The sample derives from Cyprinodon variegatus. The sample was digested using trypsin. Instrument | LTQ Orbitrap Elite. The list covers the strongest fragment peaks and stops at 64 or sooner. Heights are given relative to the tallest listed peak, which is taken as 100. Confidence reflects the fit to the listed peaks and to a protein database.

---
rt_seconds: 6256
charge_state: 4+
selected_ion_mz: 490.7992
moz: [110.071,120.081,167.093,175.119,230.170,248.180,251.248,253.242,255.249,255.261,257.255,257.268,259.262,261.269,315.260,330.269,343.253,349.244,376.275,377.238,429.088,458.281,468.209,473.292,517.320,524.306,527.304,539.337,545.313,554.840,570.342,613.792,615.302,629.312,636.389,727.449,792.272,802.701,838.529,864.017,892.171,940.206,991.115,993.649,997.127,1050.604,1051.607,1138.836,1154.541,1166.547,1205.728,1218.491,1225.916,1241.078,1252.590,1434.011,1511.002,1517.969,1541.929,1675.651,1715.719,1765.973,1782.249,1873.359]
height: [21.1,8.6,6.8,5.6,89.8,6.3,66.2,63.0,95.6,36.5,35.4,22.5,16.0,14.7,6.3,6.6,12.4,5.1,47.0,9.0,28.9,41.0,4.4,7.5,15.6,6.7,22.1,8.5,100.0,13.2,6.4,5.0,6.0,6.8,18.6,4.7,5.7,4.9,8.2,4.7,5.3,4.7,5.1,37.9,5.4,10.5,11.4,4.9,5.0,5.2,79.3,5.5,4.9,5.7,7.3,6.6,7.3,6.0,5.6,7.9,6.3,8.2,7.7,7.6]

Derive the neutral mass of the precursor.
The value is 1959.168 Da, the product of (m/z − 1.00728) and 4.

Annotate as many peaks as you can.
- whole tag, 230.17
- a1, 315.26
- b1, 343.25
- y1, 376.28
- b2, 458.28
- a3, 517.32
- b3-H2O, 527.30
- y2, 539.34
- b3, 545.31
- y5(2+), 554.84
- int(PDK[TMT6plex]), 570.34
- y3, 636.39
- y4, 993.65
- y6, 1205.73

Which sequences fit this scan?
[TMT6plex]-LDSPLPDK[TMT6plex]PYK[TMT6plex] - 99%

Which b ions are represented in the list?
b1, b2 and b3.